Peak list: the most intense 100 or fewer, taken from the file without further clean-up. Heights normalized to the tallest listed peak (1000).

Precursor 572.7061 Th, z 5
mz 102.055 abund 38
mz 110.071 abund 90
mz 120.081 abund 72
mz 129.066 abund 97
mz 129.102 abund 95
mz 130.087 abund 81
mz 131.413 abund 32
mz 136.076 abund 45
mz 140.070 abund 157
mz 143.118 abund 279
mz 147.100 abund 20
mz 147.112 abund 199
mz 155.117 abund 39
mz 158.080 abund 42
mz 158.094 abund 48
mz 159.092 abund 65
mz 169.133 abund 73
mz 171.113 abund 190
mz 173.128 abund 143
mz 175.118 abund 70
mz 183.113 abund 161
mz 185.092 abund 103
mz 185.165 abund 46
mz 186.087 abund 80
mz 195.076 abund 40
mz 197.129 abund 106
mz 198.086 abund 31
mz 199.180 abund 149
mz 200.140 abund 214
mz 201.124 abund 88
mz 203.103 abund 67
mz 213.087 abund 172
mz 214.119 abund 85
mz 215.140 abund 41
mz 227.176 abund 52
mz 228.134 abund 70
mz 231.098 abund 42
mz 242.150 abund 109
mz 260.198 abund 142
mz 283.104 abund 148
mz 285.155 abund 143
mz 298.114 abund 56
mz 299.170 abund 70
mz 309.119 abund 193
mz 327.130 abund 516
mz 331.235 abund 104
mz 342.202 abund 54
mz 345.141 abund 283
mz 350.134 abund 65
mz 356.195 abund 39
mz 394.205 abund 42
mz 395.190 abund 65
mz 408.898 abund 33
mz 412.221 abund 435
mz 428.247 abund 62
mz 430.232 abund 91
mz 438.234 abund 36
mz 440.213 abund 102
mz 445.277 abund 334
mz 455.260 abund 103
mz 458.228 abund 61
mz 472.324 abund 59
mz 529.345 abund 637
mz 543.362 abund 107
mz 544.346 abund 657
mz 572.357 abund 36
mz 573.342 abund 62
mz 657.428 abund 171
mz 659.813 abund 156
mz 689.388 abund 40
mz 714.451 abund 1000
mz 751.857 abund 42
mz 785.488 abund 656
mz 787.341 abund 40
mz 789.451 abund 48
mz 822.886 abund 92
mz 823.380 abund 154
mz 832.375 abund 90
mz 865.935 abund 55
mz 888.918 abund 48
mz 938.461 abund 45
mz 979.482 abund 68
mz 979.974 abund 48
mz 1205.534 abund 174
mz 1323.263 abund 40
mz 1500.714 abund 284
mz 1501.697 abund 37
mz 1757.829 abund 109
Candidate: ETNIPVFHDDQHGTAIVTVAGLVNALK, 0.90
Modifications: none
Calculated monoisotopic mass: 2858.4927 Da
Error: +0.5 ppm
Cleavages seen: 11 of 26
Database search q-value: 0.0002
Protein: Bifunctional malic/malolactic enzyme (ytsJ, O34962)
Observed mass: 2858.494 Da
Order not shown by the fragments: E1-T2, P5-V19
Peak assignments:
| m/z | ion |
|---|---|
| 102.055 | a1 |
| 110.071 | immonium H |
| 120.081 | immonium F |
| 129.066 | int AG |
| 129.102 | y1-18 |
| 130.087 | y1-17 |
| 143.118 | int VA-28 |
| 147.112 | y1 |
| 158.094 | int NA-28 |
| 169.133 | int PV-28 |
| 171.113 | int VA |
| 173.128 | int VT-28 |
| 183.113 | int VT-18 |
| 186.087 | int NA |
| 197.129 | int PV |
| 200.140 | int NI-28 |
| 201.124 | int VT |
| 203.103 | a2 |
| 213.087 | b2-18 |
| 214.119 | int VN |
| 228.134 | int NI |
| 231.098 | b2 |
| 242.150 | int AGL |
| 260.198 | y2 |
| 285.155 | int VNA |
| 299.170 | int NAL |
| 327.130 | b3-18 |
| 331.235 | y3 |
| 345.141 | b3 |
| 428.247 | y4-17 |
| 430.232 | a4 |
| 440.213 | b4-18 |
| 445.277 | y4 |
| 458.228 | b4 |
| 544.346 | y5 |
| 657.428 | y6 |
| 714.451 | y7 |
| 785.488 | y8 |
| 979.482 | b18-18^2 |
| 1757.829 | b16-18 |

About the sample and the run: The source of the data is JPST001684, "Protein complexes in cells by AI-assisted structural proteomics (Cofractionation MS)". The sample was prepared from Bacillus subtilis subsp. subtilis str. 168. Recorded for this sample: strain: 168. The enzyme used for digestion was trypsin. The instrument used was Q Exactive.